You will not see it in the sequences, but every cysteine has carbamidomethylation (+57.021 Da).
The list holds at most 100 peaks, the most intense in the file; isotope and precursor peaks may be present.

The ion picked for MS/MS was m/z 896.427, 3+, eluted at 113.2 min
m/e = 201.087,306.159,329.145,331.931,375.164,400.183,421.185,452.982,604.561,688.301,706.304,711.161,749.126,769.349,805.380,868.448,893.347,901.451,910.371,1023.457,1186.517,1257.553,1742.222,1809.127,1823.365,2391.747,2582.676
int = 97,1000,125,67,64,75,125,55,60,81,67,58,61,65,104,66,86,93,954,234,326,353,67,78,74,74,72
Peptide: TTMAETAVIAEQAIAYLPNYDDMR
ID confidence: 0.90
Modifications: none | Elemental formula: C116H183N29O40S2 | Explained intensity: 81% | Bond coverage: 8 of 23 | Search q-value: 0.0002 | From protein: Pyruvate kinase 1 (CDC19, P00549) | Termini: one end was not made by the enzyme
Assignments:
| m/z | ion |
|---|---|
| 306.159 | y2+ |
| 421.185 | y3+ |
| 910.371 | y7+ |
| 1023.457 | y8+ |
| 1186.517 | y9+ |
| 1257.553 | y10+ |
| 706.304 | b7+ |
| 805.380 | b8+ |
| 893.347 | y7-NH3+ |
| 688.301 | b7-H2O+ |
| 201.087 | internal-AE |
| 329.145 | internal-AEQ |
| 375.164 | internal-PNY |
| 400.183 | internal-AEQA |

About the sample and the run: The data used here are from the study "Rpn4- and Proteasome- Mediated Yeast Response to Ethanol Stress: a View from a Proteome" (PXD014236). The material is from Saccharomyces cerevisiae. Recorded for this sample: medium: YPD. Enzymatic digestion was performed using trypsin. The experiment used Q Exactive HF as its mass spectrometer.